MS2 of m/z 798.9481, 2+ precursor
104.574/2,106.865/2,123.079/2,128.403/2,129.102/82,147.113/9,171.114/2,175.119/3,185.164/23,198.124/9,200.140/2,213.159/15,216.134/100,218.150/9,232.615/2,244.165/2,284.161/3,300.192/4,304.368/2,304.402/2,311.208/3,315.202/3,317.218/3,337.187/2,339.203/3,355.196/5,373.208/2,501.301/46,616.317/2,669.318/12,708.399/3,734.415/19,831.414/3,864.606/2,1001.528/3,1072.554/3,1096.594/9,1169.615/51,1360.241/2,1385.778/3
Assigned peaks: 147.113 y1 +K, 218.150 y2 +A, 317.218 y3 +V, 501.301 y5 +PS, 831.414 y8 +TND, 1001.528 y10 +GI, 1072.554 y11 +A, 1169.615 y12 +P, 213.159 b2 +IV, 300.192 b3 +S, 1096.594 b11, 129.102 y1-H2O, 200.140 y2-H2O, 185.164 a2, 284.161 PSV internal, 315.202 VSK internal, 339.203 PAGI internal, 355.196 PSVA internal
Candidate peptides:
  IVSKPAGITNDPSVAK, probability 0.99
Formula: C70H121N19O23
Error: -4.1 ppm
Intensity explained: 60%
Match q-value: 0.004

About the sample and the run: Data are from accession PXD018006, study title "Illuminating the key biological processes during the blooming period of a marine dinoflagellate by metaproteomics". Origin (species): Prorocentrum donghaiense. Digestion protease: trypsin. Measured on Q Exactive HF (HCD).